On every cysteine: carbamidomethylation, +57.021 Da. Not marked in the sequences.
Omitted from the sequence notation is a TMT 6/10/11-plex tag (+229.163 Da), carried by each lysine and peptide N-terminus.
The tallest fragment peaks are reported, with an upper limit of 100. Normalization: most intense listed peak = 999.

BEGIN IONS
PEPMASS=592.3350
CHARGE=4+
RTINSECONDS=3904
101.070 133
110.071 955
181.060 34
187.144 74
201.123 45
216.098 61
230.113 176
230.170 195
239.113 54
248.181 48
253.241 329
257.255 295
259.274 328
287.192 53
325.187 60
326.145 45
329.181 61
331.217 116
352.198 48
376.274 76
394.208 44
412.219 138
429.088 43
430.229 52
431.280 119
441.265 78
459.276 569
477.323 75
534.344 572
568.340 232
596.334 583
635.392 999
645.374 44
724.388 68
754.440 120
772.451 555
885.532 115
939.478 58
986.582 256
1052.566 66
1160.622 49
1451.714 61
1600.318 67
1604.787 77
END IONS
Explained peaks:
376.274 y1 +K
477.323 y2 +T
534.344 y3 +G
635.392 y4 +T
772.451 y5 +H
885.532 y6 +I
986.582 y7 +T
331.217 b1 +T
459.276 b2 +Q
596.334 b3 +H
724.388 b4 +Q
939.478 b6 +NT
1052.566 b7 +I
754.440 y5-H2O
441.265 b2-H2O
431.280 a2
568.340 a3
201.123 VT internal
216.098 NT internal
230.113 TQ internal
239.113 HT internal
329.181 NTI internal
352.198 TIH internal
430.229 NTIT internal
101.070 imm. Q
110.071 imm. H
230.170 intact tag
Match: TQHQNTITQVTIHTGTK (firm, 99%)
Modified residues: only the fixed ones
Mass error: -0.4 ppm
Share of listed intensity explained: 78%
From protein: Actin related protein 2/3 complex, subunit 1A/1B (MGAL_10B050807, A0A8B6CYR1)
Residues: 22-38
Measured neutral mass: 2365.311 Da

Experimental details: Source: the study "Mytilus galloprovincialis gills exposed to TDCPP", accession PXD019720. The biological source of the sample is Mytilus galloprovincialis. The sample: run type: fraction series; material: gills; mixed conditions: control, solvent control (acetone) and TDCPP 10 µg/L at 7 and 28 days; extract: high pH reversed-phase peptide fraction; fraction: fraction 8. Protease: trypsin. Mass spectrometer: LTQ Orbitrap Elite.